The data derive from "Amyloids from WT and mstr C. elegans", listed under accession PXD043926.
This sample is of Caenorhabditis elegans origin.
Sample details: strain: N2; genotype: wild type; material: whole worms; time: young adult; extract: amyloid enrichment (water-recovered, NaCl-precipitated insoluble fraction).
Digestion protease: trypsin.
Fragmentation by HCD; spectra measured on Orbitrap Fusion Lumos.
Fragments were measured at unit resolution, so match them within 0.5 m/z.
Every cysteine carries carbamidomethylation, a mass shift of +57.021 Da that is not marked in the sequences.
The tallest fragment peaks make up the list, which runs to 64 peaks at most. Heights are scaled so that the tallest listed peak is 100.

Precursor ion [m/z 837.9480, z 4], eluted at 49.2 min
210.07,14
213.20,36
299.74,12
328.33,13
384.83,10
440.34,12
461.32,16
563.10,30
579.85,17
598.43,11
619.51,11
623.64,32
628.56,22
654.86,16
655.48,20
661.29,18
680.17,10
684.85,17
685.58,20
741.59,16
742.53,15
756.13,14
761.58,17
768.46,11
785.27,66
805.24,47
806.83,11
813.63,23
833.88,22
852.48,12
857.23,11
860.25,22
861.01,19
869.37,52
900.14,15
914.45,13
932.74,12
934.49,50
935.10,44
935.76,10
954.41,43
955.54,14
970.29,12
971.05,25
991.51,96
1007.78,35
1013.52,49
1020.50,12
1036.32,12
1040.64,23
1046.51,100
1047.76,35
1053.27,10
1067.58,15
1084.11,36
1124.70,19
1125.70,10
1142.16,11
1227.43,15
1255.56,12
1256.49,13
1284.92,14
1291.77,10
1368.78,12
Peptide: VLVQNVKDLDMLLMQSYKYIGEIGHGVSAK
Confidence in the match: 99%
Modifications: none
Theoretical neutral mass: 3347.7622 Da
Precursor error: +0.2 ppm
Matched intensity: 65%
Cleavages seen: 21 of 29
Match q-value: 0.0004
Taxon: Caenorhabditis elegans
Measured neutral mass: 3347.763 Da
Residues the ladder does not order: V6-K7, L9-D10, K18-Y19, G21-E22, G26-K30
Fragment annotation: y28(3+) (1046.51), y18(2+) (991.51), y16(2+) (869.37), y17(2+) (934.49), y27(3+) (1013.52), y15(2+) (805.24), y10 (954.41), b2 (213.20), y29(3+) (1084.11), y17(3+) (623.64), b10(2+) (563.10), parent-H2O(4+) (833.88), b11(2+) (628.56), y7 (655.48), b10 (1124.70), y18(3+) (661.29), y16(3+) (579.85), b12(2+) (684.85), y14(2+) or b19(3+) (761.58), y5 (461.32), b13(2+) (741.59), y22(2+) (1227.43), y11 (1067.58), y23(2+) (1284.92), y10 iso1 (955.54), y7(2+) (328.33), b16(2+) (914.45), b11 (1255.56), y6(2+) (299.74), y25(3+) (932.74), b4 (440.34), b12 (1368.78), y6 (598.43), y8 (768.46), b10 iso1 (1125.70), y13(2+) (680.17), y8(2+) (384.83)